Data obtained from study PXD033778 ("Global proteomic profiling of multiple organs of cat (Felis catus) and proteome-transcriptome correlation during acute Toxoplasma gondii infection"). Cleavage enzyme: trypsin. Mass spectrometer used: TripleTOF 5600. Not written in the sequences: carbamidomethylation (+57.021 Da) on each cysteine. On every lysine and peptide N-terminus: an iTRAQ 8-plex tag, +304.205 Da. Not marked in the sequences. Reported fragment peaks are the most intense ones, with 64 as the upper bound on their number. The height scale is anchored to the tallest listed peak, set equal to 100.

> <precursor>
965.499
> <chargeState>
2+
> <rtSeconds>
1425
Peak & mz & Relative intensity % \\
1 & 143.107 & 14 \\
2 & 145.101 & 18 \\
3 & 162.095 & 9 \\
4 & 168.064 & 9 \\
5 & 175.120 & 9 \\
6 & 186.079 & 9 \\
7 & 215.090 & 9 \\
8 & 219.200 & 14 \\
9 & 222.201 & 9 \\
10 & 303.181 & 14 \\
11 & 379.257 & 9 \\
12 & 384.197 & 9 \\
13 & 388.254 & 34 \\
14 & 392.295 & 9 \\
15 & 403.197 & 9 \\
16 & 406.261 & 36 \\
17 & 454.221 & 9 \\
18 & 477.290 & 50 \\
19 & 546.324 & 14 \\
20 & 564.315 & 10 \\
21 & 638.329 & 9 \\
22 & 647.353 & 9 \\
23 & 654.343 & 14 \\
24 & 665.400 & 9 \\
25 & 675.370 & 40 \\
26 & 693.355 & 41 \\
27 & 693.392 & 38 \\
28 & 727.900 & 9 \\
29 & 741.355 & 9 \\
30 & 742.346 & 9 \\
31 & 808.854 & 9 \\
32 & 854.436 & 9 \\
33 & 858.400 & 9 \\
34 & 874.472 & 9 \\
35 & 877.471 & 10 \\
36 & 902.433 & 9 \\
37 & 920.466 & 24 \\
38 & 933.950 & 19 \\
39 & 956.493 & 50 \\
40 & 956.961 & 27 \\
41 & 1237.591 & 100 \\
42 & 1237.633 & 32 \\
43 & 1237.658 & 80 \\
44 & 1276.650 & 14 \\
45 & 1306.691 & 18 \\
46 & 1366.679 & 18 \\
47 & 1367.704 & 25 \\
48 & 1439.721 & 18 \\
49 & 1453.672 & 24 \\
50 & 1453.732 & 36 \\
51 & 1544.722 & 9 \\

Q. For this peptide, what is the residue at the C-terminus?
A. Arginine, i.e. R.

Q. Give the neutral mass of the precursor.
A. Multiplying (m/z − 1.00728) by 2 gives a neutral mass of 1928.983 Da.

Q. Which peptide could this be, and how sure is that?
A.
  TASEPSAQLSYASTGR [0.99]

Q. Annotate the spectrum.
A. {"477.290": "b2", "956.493": "p-H2O++", "675.370": "b4-H2O", "406.261": "b1", "1237.633": "y12", "1453.672": "y14", "1366.679": "y13", "1439.721": "b11", "546.324": "b3-H2O", "1276.650": "b10", "877.471": "b6", "175.120": "y1", "403.197": "y4-NH3", "741.355": "y7", "854.436": "y8"}

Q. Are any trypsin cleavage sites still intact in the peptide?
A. There are none.

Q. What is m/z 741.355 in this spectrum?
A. What appears at m/z 741.355 is y7, namely the last 7 residues (SYASTGR), charge 1+.

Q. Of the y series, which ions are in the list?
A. y1, y7, y8, y12, y13 and y14.

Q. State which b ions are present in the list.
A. b1, b2, b6, b10 and b11.